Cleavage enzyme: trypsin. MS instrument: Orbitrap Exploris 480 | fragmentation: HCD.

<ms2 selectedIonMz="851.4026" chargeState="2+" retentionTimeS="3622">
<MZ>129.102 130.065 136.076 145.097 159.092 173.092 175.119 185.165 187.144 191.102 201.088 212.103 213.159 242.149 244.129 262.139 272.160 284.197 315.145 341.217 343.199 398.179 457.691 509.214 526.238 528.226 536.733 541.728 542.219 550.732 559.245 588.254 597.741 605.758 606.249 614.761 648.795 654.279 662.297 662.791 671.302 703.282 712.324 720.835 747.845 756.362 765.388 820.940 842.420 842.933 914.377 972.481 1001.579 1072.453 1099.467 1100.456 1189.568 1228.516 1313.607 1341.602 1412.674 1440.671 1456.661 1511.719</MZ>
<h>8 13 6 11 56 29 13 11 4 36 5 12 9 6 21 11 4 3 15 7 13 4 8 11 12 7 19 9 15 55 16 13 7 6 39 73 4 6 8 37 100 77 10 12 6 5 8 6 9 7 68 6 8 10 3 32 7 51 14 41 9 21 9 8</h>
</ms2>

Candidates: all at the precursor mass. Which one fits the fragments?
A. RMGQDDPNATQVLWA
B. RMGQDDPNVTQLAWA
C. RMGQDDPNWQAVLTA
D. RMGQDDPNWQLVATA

Pick D, RMGQDDPNWQLVATA.

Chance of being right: 99%
Fragment annotation: 671.302 = b11++; 703.282 = b6; 614.761 = b10++; 914.377 = b8; 159.092 = immonium W; 550.732 = b9++; 1228.516 = b10; 1341.602 = b11; 606.249 = b10-NH3++; 662.791 = b11-NH3++; 191.102 = y2; 1100.456 = b9; 173.092 = y2-H2O; 244.129 = y3-H2O; 1440.671 = b12; 315.145 = int(WQ); 542.219 = b9-NH3++; 1313.607 = a11; 588.254 = b5; 343.199 = y4-H2O; 720.835 = b12++; 212.103 = int(PN); 526.238 = int(PNWQ); 185.165 = int(LV-CO); 262.139 = y3; 712.324 = b12-NH3++; 1412.674 = a12; 213.159 = int(LV); 541.728 = b9-H2O++; 662.297 = b11-H2O++; 457.691 = b8++; 341.217 = int(QLV); 747.845 = b13-NH3++; 605.758 = b10-H2O++; 242.149 = int(QL); 756.362 = b13++; 398.179 = int(PNW); 272.160 = int(VAT); 284.197 = int(LVA)